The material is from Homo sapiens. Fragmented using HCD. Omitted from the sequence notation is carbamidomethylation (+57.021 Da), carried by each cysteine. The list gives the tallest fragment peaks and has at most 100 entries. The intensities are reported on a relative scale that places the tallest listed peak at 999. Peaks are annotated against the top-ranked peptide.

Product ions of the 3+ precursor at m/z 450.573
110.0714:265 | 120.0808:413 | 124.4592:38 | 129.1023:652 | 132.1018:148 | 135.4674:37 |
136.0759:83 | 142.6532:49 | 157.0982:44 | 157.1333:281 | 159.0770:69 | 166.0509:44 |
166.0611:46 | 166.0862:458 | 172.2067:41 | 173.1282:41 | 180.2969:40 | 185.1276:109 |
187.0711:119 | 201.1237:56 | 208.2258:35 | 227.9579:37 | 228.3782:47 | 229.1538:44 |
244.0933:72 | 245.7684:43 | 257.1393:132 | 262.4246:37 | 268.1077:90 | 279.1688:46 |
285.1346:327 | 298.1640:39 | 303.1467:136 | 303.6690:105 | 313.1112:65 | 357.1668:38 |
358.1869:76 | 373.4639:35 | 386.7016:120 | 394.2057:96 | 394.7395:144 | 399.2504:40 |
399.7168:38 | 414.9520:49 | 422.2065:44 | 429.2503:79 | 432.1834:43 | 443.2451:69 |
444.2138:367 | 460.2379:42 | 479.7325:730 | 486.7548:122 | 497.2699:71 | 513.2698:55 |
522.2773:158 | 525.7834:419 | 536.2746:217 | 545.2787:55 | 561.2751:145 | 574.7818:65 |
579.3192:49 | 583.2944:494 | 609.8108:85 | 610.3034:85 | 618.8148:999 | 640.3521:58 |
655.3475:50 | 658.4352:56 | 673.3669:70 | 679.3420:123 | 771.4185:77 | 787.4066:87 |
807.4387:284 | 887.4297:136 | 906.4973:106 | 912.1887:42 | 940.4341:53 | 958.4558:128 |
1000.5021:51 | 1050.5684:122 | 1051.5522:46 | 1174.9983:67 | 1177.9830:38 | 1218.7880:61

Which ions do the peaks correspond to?
166.0862 y(1), 279.1688 y(2), 679.3420 y(5), 807.4387 y(6), 906.4973 y(7), 497.2699 y(8)^2+, 1050.5684 y(9), 525.7834 y(9)^2+, 583.2944 y(10)^2+, 618.8148 y(11)^2+, 185.1276 b(2), 444.2138 b(5), 536.2746 b(10)^2+, 574.7818 y(10)-NH3^2+, 609.8108 y(11)-H2O^2+, 610.3034 y(11)-NH3^2+, 157.1333 a(2), 159.0770 int(AD-CO), 187.0711 int(AD), 244.0933 int(ADG), 120.0808 immonium F

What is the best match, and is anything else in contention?
IADGSVKREDIF, 99%